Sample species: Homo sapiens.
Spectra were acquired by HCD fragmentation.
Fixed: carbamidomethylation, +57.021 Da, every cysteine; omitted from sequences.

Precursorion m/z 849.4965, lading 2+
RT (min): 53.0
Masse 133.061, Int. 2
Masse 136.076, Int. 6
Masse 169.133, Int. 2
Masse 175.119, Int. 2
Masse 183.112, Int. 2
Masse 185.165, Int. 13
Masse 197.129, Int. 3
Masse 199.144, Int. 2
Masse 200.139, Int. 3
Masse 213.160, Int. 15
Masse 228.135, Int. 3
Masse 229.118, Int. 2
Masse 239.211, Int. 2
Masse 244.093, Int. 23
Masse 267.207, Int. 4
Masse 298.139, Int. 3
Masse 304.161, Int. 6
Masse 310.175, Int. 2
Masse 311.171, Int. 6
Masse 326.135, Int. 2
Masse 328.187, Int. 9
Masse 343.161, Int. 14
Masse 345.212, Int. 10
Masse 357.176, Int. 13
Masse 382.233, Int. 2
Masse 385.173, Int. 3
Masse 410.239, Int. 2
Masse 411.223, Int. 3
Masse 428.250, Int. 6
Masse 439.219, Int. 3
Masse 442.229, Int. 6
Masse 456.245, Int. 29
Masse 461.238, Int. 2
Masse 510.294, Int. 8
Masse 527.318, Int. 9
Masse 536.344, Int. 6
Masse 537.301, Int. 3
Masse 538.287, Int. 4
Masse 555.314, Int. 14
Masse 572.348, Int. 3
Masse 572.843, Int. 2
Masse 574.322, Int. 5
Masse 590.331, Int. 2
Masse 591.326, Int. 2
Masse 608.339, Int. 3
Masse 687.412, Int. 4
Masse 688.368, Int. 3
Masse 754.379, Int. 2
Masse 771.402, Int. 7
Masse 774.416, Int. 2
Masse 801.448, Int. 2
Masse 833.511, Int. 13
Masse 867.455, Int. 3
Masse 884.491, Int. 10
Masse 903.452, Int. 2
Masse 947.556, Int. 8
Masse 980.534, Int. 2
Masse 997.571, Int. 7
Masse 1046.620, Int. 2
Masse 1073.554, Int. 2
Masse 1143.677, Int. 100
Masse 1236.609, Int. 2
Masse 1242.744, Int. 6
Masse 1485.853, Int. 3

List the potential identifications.
VLDQVPVNPSLYLIK, probability 99%

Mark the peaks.
imm(Y) at 136.076; int VP-CO at 169.133; a2 at 185.165; int VP at 197.129; int QV-CO at 200.139; b2 at 213.160; int QV at 228.135; int LD at 229.118; int DQ at 244.093; b3-H2O at 310.175; int PVN at 311.171; b3 at 328.187; int DQV at 343.161; int LDQ at 357.176; int VPVN at 410.239; a4 at 428.250; b4-NH3 at 439.219; b4 at 456.245; int PSLY at 461.238; a5 at 527.318; y4 at 536.344; b5-H2O at 537.301; b5-NH3 at 538.287; b5 at 555.314; int PSLYL at 574.322; int PVNPSL at 608.339; int PSLYLI at 687.412; y7 at 833.511; y8 at 947.556; y9 at 1046.620; y10 at 1143.677; y11 at 1242.744